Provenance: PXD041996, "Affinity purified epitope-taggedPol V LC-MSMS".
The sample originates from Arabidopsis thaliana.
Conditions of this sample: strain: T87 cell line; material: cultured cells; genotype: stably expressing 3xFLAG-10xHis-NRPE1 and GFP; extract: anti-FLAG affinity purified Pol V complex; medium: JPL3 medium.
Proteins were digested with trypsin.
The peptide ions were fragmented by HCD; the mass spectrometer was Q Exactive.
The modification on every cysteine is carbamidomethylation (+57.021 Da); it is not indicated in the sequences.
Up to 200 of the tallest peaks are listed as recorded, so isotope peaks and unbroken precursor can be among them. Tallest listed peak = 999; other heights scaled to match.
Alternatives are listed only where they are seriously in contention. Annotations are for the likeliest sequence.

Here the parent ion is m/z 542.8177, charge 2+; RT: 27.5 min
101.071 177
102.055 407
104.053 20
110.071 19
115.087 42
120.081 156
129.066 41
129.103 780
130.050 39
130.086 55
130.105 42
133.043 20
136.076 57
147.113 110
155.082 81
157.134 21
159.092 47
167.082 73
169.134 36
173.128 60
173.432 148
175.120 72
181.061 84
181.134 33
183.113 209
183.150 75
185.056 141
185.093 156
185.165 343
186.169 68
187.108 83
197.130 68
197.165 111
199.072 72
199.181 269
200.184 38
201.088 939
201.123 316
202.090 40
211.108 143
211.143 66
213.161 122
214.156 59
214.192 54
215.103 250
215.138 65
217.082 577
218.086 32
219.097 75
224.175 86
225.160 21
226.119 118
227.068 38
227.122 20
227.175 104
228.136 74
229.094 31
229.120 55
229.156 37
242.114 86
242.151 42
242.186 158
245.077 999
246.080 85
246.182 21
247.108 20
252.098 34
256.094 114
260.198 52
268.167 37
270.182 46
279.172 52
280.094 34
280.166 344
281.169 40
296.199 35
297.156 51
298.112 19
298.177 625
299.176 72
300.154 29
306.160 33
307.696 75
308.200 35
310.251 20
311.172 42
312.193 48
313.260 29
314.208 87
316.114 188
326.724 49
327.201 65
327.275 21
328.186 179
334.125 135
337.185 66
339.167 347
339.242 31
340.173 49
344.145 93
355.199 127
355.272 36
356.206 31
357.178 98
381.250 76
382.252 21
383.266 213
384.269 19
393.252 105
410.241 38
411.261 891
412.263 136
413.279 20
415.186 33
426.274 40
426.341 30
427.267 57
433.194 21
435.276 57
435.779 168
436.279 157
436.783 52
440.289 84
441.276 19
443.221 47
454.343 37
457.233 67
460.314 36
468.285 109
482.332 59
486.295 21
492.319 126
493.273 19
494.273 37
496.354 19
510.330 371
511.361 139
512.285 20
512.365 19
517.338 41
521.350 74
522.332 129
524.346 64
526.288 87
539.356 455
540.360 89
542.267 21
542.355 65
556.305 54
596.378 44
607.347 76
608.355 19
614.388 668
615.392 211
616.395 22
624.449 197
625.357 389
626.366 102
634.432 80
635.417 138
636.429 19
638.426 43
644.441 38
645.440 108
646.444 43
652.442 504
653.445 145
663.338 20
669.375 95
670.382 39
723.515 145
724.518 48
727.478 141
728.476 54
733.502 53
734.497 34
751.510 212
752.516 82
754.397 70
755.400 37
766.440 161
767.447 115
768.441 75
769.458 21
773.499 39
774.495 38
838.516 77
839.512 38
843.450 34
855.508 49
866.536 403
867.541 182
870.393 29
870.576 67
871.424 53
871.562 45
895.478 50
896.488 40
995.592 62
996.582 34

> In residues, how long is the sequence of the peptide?
Peptide length = 10 residues.

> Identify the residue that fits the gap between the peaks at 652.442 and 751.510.
The gap amounts to 99.068; the matching residue is valine (V) at residue mass 99.068.

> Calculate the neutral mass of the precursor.
The value is 1083.621 Da, the product of (m/z − 1.00728) and 2.

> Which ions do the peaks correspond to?
y2 at 219.097, y3 at 334.125, y4 at 433.194, y8 at 843.450, b2 at 242.186, b3 at 339.242, b4 at 426.274, b5 at 539.356, b5(2+) at 270.182, b6 at 652.442, b6(2+) at 326.724, b7 at 751.510, b8 at 866.536, y2-H2O at 201.088, y3-H2O at 316.114, y4-H2O at 415.186, b2-H2O at 224.175, b2-NH3 at 225.160, b5-H2O at 521.350, b5-NH3 at 522.332, b6-H2O at 634.432, b6-NH3 at 635.417, b7-H2O at 733.502, a2 at 214.192, a5 at 511.361, a6 at 624.449, a7 at 723.515, int. LPS-H2O at 280.166, int. SIL-H2O at 296.199, int. LPS at 298.177, int. SIL at 314.208, int. LVD at 328.186, int. VDE at 344.145, int. LPSI at 411.261, int. SILV at 413.279, int. LVDE at 457.233, int. PSILV at 510.330, int. PSILVD at 625.357, imm E at 102.055, y2-H2O isotope at 202.090, int. LPS-H2O isotope at 281.169, int. LPSI isotope at 412.263, a5 isotope at 512.365, b5 isotope at 540.360, b6 isotope at 653.445, a7 isotope at 724.518, b7 isotope at 752.516, b8 isotope at 867.541

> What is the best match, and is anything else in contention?
KLPSILVDEA (99%)

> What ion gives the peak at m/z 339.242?
The peak at m/z 339.242 is assigned to b3, which represents the first 3 residues (KLP), charge 1+.